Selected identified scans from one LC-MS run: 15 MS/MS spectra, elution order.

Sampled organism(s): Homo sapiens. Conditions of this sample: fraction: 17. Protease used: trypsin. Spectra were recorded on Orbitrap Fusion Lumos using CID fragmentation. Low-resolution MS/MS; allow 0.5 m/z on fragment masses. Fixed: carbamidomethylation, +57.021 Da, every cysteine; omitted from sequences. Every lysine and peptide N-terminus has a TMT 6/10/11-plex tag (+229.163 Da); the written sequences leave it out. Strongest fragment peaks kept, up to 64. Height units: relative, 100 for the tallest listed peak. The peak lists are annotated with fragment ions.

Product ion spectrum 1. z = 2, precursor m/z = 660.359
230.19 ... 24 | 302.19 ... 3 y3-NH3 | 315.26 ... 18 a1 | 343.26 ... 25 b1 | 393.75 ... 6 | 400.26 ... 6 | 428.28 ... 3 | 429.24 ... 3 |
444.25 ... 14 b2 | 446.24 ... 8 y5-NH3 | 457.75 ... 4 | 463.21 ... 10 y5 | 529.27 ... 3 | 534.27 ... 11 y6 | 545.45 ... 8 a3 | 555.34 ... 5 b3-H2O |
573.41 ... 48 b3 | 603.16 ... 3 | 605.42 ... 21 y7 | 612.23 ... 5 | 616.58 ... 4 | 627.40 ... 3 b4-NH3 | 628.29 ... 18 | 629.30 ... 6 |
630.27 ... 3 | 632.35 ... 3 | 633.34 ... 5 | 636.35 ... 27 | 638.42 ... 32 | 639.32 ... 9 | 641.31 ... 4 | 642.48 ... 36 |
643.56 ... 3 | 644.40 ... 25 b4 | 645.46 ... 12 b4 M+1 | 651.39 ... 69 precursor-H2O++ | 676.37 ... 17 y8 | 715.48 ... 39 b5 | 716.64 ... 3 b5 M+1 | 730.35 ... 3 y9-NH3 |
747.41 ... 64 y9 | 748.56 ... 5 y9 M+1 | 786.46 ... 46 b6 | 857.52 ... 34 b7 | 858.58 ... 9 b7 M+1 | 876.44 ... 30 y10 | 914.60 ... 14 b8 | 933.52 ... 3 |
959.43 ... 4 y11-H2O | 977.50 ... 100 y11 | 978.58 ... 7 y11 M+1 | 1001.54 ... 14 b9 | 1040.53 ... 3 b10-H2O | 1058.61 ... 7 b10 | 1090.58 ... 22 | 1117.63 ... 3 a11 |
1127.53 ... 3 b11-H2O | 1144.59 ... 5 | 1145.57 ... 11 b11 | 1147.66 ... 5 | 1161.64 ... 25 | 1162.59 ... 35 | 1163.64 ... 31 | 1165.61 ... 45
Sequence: LTEAAAAGSGSR
Confidence: 99%
Could also be: none

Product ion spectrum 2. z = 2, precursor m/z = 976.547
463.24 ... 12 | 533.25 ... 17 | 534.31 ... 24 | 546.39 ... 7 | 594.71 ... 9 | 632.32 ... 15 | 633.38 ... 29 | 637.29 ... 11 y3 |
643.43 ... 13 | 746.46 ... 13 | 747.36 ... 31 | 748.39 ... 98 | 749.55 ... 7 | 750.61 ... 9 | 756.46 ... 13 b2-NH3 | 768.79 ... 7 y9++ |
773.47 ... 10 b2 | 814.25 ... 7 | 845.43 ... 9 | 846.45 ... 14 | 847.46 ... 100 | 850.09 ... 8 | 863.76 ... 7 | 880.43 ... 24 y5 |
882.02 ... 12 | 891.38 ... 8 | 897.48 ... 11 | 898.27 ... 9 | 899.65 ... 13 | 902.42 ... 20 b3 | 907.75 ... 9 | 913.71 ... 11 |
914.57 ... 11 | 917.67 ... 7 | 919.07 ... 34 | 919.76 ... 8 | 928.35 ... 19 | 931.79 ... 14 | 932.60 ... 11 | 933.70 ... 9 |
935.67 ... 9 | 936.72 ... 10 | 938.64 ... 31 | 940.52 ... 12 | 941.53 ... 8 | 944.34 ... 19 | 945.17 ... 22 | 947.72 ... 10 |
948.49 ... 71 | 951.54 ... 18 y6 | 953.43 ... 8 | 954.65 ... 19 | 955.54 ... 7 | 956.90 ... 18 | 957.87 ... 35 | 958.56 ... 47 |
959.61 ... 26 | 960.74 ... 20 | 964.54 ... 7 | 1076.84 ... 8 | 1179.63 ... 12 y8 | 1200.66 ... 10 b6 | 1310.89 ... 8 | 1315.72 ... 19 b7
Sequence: WKEVAQDCTK
Confidence: 90%
Could also be: none

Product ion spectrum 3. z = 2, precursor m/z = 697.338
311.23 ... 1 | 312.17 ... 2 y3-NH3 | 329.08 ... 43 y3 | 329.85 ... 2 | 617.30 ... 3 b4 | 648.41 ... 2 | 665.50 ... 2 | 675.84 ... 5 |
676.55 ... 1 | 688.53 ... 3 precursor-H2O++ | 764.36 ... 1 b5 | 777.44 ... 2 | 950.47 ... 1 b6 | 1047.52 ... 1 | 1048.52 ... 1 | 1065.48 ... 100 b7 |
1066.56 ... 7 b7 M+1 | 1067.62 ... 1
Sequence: SNGEFWDPGR
Confidence: 90%
Could also be: none

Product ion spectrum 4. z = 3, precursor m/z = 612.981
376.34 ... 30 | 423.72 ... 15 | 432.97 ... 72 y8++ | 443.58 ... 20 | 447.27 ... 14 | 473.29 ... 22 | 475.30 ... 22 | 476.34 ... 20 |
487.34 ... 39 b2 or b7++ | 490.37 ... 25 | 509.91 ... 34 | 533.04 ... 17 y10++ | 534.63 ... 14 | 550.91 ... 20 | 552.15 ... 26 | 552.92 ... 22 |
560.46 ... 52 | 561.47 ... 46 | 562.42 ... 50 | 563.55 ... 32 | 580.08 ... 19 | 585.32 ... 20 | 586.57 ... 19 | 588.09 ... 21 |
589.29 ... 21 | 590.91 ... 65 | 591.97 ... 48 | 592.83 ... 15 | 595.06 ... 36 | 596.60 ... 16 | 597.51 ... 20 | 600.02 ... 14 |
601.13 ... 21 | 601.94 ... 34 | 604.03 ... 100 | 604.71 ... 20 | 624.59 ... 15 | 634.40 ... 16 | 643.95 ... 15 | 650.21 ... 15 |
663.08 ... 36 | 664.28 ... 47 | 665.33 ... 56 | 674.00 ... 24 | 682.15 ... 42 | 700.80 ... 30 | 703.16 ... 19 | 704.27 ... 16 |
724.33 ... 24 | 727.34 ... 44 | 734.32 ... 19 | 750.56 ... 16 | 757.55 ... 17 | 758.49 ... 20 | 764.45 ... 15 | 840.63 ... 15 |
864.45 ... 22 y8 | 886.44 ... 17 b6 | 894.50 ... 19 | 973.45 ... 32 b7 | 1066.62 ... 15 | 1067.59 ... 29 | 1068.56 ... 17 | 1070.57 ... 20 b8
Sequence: QENGDLSPFSGTSLR
Confidence: 90%
Could also be: none

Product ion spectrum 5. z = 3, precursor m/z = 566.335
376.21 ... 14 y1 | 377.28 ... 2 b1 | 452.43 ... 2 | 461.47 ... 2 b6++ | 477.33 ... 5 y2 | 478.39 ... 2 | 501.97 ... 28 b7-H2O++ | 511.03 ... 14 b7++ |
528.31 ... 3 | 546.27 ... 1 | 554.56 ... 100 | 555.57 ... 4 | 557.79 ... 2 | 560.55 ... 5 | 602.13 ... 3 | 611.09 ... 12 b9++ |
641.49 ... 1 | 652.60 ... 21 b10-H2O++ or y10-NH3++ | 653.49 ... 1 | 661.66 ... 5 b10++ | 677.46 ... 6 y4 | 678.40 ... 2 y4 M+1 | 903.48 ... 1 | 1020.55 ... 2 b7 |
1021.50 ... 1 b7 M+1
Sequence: FTVNETVLSTK
Confidence: 99%
Could also be: none

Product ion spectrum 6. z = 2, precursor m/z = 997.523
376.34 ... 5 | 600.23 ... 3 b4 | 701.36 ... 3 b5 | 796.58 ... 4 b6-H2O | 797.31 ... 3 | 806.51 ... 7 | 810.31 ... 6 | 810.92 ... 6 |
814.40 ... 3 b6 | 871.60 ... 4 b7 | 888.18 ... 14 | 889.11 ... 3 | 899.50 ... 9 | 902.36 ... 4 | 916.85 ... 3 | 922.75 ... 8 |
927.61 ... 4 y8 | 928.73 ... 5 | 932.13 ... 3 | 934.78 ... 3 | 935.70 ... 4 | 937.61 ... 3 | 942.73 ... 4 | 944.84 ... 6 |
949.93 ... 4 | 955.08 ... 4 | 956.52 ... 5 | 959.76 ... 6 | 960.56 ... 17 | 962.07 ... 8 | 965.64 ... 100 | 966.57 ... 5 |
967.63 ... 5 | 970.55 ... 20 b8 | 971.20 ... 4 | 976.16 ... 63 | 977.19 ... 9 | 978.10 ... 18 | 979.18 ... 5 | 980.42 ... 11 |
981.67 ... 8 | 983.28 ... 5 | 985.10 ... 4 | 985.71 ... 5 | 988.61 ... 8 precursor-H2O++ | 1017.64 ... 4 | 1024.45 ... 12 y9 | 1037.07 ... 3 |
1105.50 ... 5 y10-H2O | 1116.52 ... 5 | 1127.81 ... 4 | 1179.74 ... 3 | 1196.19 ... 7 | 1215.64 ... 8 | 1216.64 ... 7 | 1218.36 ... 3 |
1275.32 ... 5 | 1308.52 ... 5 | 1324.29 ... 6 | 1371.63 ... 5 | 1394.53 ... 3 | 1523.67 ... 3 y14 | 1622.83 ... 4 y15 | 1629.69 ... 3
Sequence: AAVETLGVPCFLGGM(+15.99)AR
Confidence: 90%
Could also be: none

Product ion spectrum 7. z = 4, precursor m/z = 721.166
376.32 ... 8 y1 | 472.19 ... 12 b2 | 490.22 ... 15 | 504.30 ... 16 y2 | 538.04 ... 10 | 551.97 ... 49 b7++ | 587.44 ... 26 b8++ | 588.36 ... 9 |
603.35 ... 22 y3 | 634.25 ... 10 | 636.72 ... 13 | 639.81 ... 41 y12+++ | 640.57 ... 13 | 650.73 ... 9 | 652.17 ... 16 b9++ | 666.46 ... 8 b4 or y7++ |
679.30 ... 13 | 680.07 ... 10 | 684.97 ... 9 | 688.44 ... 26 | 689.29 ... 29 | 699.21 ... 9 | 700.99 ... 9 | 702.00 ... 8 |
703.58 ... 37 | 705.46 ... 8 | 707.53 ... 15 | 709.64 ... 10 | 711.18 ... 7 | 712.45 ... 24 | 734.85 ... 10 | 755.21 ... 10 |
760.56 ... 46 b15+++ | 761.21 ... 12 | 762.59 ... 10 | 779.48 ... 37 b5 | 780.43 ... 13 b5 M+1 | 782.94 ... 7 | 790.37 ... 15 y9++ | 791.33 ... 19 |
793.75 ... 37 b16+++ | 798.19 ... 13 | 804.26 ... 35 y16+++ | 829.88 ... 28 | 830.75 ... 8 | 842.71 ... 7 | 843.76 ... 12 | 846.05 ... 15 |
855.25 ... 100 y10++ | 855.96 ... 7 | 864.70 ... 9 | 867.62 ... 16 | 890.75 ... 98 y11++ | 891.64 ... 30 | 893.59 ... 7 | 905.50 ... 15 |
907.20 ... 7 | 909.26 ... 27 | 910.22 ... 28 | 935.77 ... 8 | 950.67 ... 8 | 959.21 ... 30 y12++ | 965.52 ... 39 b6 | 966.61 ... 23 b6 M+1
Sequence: LEPPLWHAEFTKEELVQK
Confidence: 99%
Could also be: none

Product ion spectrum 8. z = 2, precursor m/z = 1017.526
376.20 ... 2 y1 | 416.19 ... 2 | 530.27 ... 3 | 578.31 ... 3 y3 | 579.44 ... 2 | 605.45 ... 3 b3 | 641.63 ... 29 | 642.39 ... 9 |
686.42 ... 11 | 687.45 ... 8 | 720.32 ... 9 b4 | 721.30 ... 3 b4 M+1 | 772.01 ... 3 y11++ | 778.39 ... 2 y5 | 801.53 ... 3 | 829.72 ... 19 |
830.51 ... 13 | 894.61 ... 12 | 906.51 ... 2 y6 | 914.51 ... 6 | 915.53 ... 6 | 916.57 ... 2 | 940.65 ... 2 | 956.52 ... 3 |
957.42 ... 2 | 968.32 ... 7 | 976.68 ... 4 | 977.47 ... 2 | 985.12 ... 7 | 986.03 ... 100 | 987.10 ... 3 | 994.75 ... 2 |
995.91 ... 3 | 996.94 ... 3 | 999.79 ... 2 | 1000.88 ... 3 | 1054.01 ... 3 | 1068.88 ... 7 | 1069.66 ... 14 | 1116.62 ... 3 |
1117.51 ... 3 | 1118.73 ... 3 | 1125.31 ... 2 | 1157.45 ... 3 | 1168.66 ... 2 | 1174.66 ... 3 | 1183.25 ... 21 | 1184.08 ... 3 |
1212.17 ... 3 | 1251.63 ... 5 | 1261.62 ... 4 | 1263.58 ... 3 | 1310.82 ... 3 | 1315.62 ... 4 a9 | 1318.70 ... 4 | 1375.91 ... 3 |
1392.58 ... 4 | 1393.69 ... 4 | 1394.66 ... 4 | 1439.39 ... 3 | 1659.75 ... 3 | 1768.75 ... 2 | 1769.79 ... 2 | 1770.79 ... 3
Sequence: DFLDM(+15.99)NFQSLAMK
Confidence: 90%
Could also be: none

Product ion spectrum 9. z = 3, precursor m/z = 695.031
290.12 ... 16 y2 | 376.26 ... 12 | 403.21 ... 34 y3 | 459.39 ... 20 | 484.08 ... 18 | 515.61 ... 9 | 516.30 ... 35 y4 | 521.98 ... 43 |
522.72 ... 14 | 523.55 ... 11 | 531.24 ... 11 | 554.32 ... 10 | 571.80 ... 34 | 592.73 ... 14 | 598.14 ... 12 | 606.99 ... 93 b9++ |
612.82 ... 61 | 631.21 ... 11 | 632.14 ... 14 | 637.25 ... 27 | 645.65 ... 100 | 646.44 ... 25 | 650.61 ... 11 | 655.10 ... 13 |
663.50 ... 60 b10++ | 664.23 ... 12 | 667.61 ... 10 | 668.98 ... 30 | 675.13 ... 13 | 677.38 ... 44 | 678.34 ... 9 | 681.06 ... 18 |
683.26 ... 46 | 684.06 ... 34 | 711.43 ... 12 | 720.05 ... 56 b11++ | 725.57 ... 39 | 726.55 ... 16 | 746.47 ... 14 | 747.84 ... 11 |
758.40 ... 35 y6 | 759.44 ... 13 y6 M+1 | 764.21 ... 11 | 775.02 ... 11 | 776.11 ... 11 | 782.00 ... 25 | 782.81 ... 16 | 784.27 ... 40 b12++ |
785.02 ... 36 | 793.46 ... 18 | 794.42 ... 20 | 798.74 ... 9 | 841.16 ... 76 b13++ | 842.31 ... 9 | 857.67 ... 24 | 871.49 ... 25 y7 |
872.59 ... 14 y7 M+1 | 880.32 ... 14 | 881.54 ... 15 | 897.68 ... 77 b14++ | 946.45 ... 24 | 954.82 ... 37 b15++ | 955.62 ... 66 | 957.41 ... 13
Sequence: GEESTTTNYLIELIDR
Confidence: 90%
Could also be: none

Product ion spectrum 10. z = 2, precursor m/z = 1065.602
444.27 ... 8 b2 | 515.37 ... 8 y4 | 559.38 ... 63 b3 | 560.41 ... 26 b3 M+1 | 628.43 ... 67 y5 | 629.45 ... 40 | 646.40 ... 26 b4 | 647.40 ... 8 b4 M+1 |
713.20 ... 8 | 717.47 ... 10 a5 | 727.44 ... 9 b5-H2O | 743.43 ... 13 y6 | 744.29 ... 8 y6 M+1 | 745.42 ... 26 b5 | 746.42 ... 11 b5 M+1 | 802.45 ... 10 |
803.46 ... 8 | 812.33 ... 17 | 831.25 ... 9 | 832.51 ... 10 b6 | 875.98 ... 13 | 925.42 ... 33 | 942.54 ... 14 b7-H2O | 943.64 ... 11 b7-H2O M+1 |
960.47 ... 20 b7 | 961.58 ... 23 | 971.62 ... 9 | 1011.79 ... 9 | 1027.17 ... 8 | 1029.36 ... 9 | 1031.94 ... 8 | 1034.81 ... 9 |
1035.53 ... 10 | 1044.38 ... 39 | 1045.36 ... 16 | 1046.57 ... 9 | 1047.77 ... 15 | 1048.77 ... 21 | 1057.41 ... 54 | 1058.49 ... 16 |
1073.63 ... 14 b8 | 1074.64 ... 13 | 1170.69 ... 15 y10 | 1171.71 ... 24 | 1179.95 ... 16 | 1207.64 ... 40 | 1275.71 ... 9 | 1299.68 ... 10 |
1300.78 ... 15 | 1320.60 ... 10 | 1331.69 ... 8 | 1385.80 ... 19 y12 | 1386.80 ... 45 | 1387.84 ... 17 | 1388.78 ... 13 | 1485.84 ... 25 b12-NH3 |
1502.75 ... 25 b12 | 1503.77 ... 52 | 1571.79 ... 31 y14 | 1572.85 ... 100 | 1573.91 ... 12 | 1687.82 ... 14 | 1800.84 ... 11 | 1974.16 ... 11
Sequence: TLDSVSQISNIDLLNLR
Confidence: 99%
Could also be: none

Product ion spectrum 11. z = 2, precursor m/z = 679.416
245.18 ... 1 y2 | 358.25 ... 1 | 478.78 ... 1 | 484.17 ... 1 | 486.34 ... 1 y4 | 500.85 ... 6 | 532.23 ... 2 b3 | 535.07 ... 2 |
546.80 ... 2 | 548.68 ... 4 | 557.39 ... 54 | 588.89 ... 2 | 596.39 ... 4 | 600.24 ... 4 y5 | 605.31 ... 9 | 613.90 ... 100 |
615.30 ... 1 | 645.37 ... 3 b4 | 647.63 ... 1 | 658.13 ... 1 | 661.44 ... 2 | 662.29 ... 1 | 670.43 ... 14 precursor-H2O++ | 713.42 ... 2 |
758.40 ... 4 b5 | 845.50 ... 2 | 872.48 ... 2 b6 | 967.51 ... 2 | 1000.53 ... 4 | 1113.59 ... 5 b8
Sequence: QSSILNQLLL
Confidence: 90%
Could also be: none

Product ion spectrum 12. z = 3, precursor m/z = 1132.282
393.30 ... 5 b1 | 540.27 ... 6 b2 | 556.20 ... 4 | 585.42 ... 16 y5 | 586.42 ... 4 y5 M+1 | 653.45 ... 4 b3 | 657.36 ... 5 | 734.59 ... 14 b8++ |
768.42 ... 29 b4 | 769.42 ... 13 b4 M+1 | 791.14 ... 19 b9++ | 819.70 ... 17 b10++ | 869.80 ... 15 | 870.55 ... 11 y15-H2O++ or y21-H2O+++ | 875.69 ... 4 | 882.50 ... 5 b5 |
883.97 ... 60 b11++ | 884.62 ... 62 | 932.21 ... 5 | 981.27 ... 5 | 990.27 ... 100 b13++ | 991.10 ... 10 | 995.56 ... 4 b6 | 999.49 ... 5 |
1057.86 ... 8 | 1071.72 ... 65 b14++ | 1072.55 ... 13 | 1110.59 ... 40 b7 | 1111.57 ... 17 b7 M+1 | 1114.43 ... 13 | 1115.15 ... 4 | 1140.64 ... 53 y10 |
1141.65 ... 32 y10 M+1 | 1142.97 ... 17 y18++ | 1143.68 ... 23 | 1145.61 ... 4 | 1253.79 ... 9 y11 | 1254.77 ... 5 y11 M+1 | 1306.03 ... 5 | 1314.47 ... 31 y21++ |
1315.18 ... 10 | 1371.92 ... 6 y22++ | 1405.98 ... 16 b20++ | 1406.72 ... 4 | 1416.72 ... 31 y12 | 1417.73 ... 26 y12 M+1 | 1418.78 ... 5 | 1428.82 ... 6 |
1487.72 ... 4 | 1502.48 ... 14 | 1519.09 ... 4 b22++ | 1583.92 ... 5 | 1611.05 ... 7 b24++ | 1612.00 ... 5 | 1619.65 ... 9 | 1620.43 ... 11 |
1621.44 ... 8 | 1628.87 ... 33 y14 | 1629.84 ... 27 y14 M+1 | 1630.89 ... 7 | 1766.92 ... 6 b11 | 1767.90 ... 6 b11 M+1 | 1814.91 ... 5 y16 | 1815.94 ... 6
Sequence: YFLDNLDKLGEPDYIPSQQDILLAR
Confidence: 99%
Could also be: none

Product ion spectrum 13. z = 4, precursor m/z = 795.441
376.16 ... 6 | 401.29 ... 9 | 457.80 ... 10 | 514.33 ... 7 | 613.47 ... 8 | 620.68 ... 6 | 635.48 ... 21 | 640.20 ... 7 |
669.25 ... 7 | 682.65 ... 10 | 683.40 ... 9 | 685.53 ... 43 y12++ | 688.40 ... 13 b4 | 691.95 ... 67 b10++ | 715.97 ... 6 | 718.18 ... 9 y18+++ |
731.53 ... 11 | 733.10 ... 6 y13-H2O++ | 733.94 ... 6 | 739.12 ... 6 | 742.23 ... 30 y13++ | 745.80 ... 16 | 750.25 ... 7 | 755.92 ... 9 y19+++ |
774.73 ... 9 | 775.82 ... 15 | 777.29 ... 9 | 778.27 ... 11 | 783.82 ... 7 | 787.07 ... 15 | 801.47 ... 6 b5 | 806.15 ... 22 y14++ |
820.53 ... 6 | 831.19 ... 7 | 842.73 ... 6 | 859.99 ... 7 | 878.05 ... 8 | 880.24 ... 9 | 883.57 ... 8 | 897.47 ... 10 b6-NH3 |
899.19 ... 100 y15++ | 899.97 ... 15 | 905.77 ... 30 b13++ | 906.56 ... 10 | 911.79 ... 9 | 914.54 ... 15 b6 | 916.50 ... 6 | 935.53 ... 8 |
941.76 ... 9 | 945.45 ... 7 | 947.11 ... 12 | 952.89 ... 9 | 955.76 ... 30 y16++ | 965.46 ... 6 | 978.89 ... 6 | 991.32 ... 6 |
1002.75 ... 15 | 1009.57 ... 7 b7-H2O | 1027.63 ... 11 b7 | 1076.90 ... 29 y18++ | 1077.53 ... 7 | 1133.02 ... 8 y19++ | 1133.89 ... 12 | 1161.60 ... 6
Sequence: DNTQLLINQLWQLPTERVEEAIVAR
Confidence: 90%
Could also be: none

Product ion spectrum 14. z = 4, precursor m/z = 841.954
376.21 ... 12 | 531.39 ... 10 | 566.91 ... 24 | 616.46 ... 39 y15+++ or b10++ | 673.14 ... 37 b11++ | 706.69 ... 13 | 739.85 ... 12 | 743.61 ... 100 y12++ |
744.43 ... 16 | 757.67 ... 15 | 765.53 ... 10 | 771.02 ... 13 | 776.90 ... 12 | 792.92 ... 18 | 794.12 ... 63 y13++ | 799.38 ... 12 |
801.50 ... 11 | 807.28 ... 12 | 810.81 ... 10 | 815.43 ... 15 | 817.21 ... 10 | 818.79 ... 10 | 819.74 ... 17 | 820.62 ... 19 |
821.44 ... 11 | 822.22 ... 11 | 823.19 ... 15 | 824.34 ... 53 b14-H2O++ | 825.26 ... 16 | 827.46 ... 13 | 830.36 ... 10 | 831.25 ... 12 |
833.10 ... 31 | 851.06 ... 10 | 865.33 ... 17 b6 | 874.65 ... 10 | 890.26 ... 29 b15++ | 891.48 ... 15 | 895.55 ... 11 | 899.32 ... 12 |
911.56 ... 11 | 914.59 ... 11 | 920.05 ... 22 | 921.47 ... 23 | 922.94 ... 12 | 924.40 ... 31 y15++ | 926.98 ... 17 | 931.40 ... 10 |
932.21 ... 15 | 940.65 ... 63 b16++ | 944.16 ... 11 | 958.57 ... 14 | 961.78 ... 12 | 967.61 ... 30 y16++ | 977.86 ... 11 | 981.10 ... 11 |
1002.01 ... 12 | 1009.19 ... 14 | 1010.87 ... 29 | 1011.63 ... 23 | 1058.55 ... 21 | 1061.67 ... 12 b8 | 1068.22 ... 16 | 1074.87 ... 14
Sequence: LFGASCPVAVLSSFLTPERLPYQEAVQR
Confidence: 90%
Could also be: none

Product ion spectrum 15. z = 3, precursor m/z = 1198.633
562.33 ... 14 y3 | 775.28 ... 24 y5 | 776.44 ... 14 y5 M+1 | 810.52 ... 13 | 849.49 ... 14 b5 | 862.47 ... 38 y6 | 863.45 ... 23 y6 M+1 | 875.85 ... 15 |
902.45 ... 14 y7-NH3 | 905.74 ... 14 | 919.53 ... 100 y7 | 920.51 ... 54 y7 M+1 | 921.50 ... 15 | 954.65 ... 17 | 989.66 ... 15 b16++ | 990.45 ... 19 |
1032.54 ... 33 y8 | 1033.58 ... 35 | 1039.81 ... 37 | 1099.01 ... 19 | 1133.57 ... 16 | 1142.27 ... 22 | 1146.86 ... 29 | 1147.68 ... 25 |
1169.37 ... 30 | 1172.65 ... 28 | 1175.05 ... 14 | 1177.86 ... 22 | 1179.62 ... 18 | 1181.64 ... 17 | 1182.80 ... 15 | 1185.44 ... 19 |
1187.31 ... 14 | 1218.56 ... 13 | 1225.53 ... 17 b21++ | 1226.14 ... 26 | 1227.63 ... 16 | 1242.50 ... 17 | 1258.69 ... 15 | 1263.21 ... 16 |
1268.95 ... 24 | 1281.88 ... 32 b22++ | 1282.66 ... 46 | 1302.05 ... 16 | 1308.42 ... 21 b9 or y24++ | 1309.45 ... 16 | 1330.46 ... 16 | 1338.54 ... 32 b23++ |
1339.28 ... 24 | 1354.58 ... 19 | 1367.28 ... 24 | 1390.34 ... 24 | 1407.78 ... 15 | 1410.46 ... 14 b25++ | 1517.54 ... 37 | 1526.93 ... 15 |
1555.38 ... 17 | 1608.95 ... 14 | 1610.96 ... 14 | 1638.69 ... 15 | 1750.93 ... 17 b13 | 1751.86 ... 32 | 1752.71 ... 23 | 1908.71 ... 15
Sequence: VFEMIESQDPTMIGVAVDTVGILGSNVEGK
Confidence: 90%
Could also be: none